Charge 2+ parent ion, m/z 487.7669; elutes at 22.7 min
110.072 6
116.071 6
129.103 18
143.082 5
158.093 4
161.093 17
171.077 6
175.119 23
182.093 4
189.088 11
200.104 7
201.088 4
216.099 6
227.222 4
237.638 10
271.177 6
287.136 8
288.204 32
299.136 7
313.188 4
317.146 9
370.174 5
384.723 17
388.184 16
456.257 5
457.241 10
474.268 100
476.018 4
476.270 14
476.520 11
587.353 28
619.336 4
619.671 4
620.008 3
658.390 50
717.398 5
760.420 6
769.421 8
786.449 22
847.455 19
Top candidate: TSQAIPTTR
Assignment confidence: almost certain
Not ruled out: -
Modifications: none; Chemical formula: C40H71N13O15; Intensity explained: 70%; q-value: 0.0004; From protein: Eukaryotic translation initiation factor 4E-binding protein 1 (eif4ebp1, Q6PFS8); Position in protein: 9-17; Measured neutral mass: 973.519 Da; Residues the ladder does not order: T1-S2, P6-T8
Fragment matches: y1-NH3 = 158.093, a2 = 161.093, b2-H2O = 171.077, y1 = 175.119, b2 = 189.088, int. QA = 200.104, int. SQ = 216.099, y4^2+ = 237.638, int. SQA = 287.136, b3-H2O = 299.136, int. QAI = 313.188, b3 = 317.146, b4-H2O = 370.174, y7-H2O^2+ = 384.723, b4 = 388.184, y4-H2O = 456.257, y4-NH3 = 457.241, y4 = 474.268, y5 = 587.353, y6 = 658.390, y7-NH3 = 769.421, y7 = 786.449

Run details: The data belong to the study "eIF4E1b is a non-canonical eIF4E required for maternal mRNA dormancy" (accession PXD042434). The sample was sourced from Danio rerio. For digestion, trypsin was used. How were the ions fragmented? By HCD.